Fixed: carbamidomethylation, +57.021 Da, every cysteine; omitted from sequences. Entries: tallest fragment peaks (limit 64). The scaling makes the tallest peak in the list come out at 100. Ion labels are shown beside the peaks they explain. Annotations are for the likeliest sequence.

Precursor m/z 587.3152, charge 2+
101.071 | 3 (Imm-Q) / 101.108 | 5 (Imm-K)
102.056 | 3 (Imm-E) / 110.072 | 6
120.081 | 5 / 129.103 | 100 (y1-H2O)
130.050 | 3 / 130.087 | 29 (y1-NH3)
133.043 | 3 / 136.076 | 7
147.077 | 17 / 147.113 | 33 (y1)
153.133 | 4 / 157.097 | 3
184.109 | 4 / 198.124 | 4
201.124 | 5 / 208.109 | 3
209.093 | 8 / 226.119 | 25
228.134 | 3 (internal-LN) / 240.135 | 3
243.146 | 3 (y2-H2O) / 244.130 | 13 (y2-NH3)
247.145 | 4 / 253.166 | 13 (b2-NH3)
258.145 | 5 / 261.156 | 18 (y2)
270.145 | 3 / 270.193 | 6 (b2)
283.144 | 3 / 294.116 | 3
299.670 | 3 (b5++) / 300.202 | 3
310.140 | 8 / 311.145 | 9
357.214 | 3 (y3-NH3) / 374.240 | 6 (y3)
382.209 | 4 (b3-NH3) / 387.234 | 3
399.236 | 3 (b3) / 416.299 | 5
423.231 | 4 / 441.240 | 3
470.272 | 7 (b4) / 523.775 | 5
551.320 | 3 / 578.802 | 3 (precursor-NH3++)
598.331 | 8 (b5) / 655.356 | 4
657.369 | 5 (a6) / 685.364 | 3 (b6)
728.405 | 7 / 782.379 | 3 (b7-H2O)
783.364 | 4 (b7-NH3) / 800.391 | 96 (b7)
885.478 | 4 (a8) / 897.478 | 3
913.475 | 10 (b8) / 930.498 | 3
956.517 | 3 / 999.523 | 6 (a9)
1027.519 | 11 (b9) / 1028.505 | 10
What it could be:
1. LREAQSDLNK [99%]
Monoisotopic mass: 1172.6149 Da | Precursor mass error: +0.8 ppm | Share of listed intensity explained: 68% | Organism: Mus musculus | Neutral mass: 1172.616 Da | Residues the ladder does not order: L1-R2

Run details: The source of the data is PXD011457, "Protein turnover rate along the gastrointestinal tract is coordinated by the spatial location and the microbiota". The sample derives from Mus musculus. The sample: fraction: SAX fraction pH 11. Cleavage enzyme: trypsin. These are HCD spectra.